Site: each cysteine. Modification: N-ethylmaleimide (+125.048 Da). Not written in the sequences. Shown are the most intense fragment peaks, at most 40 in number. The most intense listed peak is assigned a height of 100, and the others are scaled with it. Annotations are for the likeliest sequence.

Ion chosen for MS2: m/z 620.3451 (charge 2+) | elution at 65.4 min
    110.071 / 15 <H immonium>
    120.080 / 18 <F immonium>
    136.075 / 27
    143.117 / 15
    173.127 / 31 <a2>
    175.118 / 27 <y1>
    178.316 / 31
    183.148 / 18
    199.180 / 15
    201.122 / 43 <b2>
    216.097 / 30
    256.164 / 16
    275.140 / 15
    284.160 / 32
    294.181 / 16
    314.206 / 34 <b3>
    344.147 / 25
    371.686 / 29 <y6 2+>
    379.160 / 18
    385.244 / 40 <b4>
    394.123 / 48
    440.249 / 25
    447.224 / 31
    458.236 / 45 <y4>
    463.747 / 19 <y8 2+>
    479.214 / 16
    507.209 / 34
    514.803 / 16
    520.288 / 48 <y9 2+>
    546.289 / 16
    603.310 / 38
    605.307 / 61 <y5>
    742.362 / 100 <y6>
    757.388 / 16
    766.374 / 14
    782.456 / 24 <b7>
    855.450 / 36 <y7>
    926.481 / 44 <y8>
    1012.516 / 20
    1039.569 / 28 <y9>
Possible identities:
1. SLLALHFPADR (prob. 0.99)
PTMs: none
Molecular formula: C57H90N16O15
Calculated monoisotopic mass: 1238.6772 Da
Precursor mass error: -1.2 ppm
Protein match: 3'(2'),5'-bisphosphate nucleotidase (FGENESH: predicted gene_13.209, A0A0K3CNG3)
Residues: 58-68
Precursor neutral mass: 1238.676 Da
Residues whose order the peaks leave open: S1-L2, P8-D10

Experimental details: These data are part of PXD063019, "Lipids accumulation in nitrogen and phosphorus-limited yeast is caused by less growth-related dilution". The study covers Yarrowia lipolytica and Rhodotorula toruloides. Experimental condition: strain: IFO0880; material: cells; method: label-free data-dependent acquisition, Orbitrap Fusion Lumos. Proteins were subjected to digestion with trypsin. Fragmentation by HCD.